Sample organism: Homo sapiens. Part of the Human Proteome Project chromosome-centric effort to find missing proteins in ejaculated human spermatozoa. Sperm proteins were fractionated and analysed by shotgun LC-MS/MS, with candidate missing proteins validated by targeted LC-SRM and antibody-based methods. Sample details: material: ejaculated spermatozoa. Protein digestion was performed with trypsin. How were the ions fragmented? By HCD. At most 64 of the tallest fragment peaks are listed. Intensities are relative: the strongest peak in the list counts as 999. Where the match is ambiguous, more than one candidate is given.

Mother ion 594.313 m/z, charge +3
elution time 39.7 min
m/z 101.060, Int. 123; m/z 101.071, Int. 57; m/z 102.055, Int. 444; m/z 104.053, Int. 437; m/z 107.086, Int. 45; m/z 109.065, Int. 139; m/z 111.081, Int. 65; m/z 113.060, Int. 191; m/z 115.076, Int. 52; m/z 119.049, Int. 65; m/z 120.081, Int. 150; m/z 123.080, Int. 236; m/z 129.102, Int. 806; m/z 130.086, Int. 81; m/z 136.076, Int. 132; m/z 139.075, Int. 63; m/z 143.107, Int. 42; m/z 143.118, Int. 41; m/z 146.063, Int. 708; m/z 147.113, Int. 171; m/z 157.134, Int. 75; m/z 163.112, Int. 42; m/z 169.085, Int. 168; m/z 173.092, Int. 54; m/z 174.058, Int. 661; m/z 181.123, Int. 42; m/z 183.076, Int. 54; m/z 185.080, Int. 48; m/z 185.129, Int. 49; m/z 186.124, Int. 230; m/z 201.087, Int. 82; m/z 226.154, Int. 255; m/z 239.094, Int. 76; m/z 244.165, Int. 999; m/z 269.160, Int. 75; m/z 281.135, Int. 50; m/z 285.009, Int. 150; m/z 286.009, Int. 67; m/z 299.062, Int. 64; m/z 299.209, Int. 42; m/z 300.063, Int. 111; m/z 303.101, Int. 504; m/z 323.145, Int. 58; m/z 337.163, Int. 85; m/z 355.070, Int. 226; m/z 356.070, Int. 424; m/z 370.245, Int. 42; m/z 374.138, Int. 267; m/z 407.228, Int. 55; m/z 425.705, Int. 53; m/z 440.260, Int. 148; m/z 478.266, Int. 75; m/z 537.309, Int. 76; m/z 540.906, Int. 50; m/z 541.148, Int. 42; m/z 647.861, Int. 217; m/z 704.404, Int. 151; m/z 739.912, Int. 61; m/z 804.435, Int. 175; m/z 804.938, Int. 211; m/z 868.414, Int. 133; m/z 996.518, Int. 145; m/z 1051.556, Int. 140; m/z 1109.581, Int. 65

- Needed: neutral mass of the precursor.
  From (m/z − 1.00728) × 3 we get 1779.917 Da.

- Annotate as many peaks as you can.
  y1 +K (147.113), y2 +P (244.165), y3 +Y (407.228), y4 +A (478.266), y7 +QFD (868.414), y8 +K (996.518), y11^2+ +GKL (647.861), y12^2+ +L (704.404), y13^2+ +A (739.912), y14^2+ +E (804.435), b1 +[Acetyl]-M (174.058), b2 +E (303.101), b3 +A (374.138), y1-18 (129.102), y1-17 (130.086), y2-18 (226.154), y7-18^2+ (425.705), a1 (146.063), internal-AL-28 (157.134), internal-EA-28 (173.092), internal-EA-18 (183.076), internal-AL (185.129), internal-GK (186.124), internal-EA (201.087), internal-LGK (299.209), internal-LKQ (370.245), immonium Q (101.071), immonium E (102.055), immonium M (104.053), immonium F (120.081), immonium Y (136.076), y14^2+ M+1 (804.938)

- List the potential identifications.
  [Acetyl]-MEALGKLKQFDAYPK
P(correct): 99%

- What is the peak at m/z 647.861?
  mz=647.861; ion=y11^2+; description=the last 11 residues (GKLKQFDAYPK), charge 2+

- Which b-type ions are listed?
  b1, b2 and b3.

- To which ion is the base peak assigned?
  m/z: 244.165 | Ion: y2 | Description: the last 2 residues (PK), charge 1+